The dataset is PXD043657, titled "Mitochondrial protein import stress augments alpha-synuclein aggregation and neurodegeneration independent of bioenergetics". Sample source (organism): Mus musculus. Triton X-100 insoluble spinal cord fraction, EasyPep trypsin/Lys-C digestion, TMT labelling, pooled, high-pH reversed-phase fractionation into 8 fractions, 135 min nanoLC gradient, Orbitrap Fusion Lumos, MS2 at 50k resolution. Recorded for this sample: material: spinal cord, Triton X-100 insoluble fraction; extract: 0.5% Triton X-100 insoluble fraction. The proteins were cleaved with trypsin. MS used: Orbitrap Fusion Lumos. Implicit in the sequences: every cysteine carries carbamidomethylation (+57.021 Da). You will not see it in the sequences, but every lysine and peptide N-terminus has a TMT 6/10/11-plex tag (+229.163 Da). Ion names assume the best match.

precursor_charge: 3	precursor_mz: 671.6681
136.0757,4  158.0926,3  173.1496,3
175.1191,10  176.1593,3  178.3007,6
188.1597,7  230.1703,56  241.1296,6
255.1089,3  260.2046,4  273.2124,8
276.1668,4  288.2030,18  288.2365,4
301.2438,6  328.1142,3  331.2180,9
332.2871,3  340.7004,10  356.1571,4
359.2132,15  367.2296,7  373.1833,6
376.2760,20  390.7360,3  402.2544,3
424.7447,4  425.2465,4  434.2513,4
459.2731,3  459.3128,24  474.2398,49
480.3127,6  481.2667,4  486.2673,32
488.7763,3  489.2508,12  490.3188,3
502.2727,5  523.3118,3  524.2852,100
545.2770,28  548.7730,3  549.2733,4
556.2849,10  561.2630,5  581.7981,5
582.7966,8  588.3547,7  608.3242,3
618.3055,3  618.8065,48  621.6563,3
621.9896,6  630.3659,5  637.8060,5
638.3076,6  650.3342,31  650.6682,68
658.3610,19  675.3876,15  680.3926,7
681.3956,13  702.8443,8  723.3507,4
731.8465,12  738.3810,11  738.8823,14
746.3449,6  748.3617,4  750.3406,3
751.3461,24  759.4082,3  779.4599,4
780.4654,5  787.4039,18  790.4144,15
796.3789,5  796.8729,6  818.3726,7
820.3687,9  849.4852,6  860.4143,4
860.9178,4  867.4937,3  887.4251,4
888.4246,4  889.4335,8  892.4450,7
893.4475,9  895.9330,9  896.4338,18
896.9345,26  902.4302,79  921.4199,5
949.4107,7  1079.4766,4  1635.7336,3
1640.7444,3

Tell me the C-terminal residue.
Lysine (K).

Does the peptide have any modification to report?
Modified: yes (oxidation on M12).

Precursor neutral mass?
The value is 2011.982 Da, the product of (m/z − 1.00728) and 3.

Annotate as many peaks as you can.
  376.2760 y1
  523.3118 y2
  556.2849 y7^2
  359.2132 b1
  474.2398 b2
  545.2770 b3
  658.3610 b4
  787.4039 b5
  902.4302 b6
  637.8060 b9^2
  459.3128 y2-64
  588.3547 y3-64
  675.3876 y4-64
  790.4144 y5-64
  524.2852 y7-64^2
  331.2180 a1
  630.3659 a4
  759.4082 a5
  650.3342 prec-64^3
  373.1833 int. DTR
  230.1703 intact tag
  638.3076 b9^2+i
  650.6682 prec-64^3+i

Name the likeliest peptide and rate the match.
#1 EDALEDTRDSEM(+15.99)K, probability 99%

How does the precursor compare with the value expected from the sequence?
Computed m/z 671.6664, giving +2.5 ppm error.

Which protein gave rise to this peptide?
Clusterin (Clu, Q06890), residues 81 to 93.

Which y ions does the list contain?
y1, y2 and y7.